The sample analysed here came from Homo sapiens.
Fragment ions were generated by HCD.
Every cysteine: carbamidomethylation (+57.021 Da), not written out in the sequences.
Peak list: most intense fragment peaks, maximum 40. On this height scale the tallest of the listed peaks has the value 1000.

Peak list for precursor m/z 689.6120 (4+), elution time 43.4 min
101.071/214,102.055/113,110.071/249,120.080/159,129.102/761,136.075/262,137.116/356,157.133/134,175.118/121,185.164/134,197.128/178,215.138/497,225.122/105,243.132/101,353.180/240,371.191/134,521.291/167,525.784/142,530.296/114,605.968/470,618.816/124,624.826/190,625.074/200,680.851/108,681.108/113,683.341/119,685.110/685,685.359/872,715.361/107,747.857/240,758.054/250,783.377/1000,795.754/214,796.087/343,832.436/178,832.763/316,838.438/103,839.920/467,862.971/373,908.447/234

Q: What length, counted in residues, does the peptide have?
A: Residue count: 23.

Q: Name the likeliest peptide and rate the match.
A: EIQLKEAKHIAEEADRKYEEVAR
How sure: very high, 99%
Next best: none

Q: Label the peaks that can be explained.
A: 101.071 is immonium Q, 102.055 is a1, 110.071 is immonium H, 136.075 is immonium Y, 175.118 is y1, 215.138 is a2, 225.122 is b2-H2O, 243.132 is b2, 353.180 is b3-H2O, 371.191 is b3, 525.784 is y8++, 530.296 is b9-H2O++, 605.968 is y15+++, 618.816 is y10++, 683.341 is y11++, 685.110 is prec-H2O++++, 685.359 is prec-NH3++++, 715.361 is y18+++, 747.857 is y12++, 758.054 is y19+++, 783.377 is y13++, 795.754 is y20+++, 796.087 is y20+++ isotope, 838.438 is y21+++, 839.920 is y14++, 908.447 is y15++

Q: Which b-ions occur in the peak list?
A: b2 and b3.

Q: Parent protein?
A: Tropomyosin alpha-3 chain (TPM3, P06753), residues 146 to 168.